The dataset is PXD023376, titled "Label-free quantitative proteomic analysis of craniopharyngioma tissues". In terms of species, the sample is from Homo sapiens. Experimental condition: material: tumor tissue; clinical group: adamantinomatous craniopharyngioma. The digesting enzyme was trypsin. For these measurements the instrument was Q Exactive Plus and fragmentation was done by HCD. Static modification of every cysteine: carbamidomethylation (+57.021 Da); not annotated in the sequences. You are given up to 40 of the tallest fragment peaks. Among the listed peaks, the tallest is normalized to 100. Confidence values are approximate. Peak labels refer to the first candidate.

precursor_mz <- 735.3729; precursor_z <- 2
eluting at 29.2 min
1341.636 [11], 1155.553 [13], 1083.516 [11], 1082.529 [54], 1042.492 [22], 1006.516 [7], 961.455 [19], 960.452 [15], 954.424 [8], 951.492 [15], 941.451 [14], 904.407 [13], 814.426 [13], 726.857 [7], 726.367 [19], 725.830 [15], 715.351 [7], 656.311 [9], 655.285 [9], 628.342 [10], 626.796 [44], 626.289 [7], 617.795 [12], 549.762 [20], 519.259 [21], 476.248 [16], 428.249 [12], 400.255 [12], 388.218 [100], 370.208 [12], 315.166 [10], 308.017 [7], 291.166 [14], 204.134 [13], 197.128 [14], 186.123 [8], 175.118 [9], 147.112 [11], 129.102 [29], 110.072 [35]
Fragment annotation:
147.112  y1
204.134  y2
291.166  y3
388.218  y4
519.259  y5
656.311  y6
941.451  y9
1042.492  y10
1341.636  y13
186.123  b2
315.166  b3
428.249  b4
715.351  b7
814.426  b8
951.492  b9
476.248  b9^2
1082.529  b10
129.102  y1-H2O
370.208  y4-H2O
400.255  a4
726.367  prec-H2O^2
726.857  prec-NH3^2
110.072  immonium H
Best hit: KGEITGEVHMPSGK
How sure: almost certain, 99%
Runners-up: none close
Modifications: none
Elemental formula: C62H104N18O21S
Calculated monoisotopic mass: 1468.7344 Da
Cleavages seen: 12 of 13
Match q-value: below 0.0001
Measured neutral mass: 1468.731 Da
Order not fixed by the main ion series: G6-E7